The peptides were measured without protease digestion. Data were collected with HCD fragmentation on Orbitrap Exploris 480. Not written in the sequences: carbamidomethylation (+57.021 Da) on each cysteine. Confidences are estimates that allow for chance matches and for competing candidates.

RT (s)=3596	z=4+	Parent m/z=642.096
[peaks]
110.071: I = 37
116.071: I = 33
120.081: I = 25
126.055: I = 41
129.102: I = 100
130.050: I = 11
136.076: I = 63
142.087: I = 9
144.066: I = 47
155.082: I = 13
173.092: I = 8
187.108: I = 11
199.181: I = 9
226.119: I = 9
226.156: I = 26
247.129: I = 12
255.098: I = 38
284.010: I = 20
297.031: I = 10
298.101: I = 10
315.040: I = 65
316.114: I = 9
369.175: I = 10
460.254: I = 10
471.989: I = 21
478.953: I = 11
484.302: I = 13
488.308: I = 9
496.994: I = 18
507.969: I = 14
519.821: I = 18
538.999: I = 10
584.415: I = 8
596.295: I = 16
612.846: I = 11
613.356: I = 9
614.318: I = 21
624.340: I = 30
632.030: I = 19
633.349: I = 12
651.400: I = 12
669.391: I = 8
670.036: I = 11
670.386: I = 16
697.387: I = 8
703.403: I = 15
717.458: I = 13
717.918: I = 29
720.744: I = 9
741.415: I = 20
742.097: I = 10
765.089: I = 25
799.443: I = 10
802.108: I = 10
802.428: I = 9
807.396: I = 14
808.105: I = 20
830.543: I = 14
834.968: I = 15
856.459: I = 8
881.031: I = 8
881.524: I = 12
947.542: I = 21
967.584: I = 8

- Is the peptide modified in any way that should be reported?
  Yes. Modification entry: acetylation on the N-terminus.

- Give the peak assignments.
  136.076: Imm-Y, 144.066: b1, 255.098: b2-H2O, 110.071: Imm-H, 116.071: a1, 717.918: y13 2+, 226.156: int. PK, 765.089: y21 3+, 947.542: y17 2+, 741.415: y20 3+, 808.105: y22 3+, 632.030: y17 3+, 519.821: y9 2+, 834.968: y15 2+, 830.543: y7, 484.302: y8 2+, 717.458: y6, 247.129: y2, 478.953: y13 3+, 612.846: y11 2+, 670.036: y18 3+, 460.254: int. PKAY, 298.101: int. EAD-H2O, 799.443: y14 2+, 316.114: int. EAD, 488.308: y4, 669.391: y12 2+, 967.584: y8

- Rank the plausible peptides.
  1. [Acetyl]-TEADVNPKAYPLADAHLTKKLLD	0.99